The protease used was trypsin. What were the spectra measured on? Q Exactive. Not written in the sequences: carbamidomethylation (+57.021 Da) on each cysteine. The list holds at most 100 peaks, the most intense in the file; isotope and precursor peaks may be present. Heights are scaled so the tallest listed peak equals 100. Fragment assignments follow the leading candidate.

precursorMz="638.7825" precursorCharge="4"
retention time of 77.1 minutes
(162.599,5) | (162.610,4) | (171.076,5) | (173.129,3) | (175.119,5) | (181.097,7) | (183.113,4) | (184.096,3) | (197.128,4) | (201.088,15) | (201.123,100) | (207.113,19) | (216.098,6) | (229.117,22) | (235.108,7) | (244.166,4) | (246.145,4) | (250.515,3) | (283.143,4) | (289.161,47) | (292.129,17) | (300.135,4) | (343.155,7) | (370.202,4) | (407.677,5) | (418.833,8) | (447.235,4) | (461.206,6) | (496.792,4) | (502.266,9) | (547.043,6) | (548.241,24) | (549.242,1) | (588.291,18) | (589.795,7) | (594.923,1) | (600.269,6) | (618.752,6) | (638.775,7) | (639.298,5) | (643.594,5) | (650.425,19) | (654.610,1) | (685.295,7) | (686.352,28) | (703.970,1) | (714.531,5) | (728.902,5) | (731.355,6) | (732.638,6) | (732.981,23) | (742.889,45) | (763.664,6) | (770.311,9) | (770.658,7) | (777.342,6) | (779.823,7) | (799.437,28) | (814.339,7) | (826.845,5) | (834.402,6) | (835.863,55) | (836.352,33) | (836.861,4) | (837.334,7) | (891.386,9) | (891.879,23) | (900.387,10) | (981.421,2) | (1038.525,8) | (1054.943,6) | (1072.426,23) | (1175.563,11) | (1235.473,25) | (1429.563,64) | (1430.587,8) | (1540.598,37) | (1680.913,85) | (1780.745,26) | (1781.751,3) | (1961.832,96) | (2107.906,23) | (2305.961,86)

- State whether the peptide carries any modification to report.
  No, none.

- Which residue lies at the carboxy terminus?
  R, arginine.

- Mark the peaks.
  y1 +R (175.119), y2 +N (289.161), y4 +GD (461.206), y5 +S (548.241), y6 +H (685.295), y6^2 (343.155), y7 +E (814.339), y7^2 (407.677), y9 +EE (1072.426), y10 +Y (1235.473), y12 +GH (1429.563), y14^2 +LQ (835.863), y15^3 +Q (600.269), y16 +Y (1961.832), y16^2 (981.421), y16^3 (654.610), y17^2 +F (1054.943), y18^3 +S (732.638), b2 +DL (229.117), y13-NH3 (1540.598), y13-H2O^2 (770.311), y14-H2O^2 (826.845), y15-H2O (1780.745), y15-NH3^2 (891.386), y19-H2O (2305.961), a2 (201.123), internal-SF-CO (207.113), internal-QS (216.098), internal-SF (235.108), internal-YQ (292.129), y5 iso1 (549.242), y15-H2O iso1 (1781.751)

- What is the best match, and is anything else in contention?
  DLQSFYQLQGHYEEEHSGDNR
Probability: 99%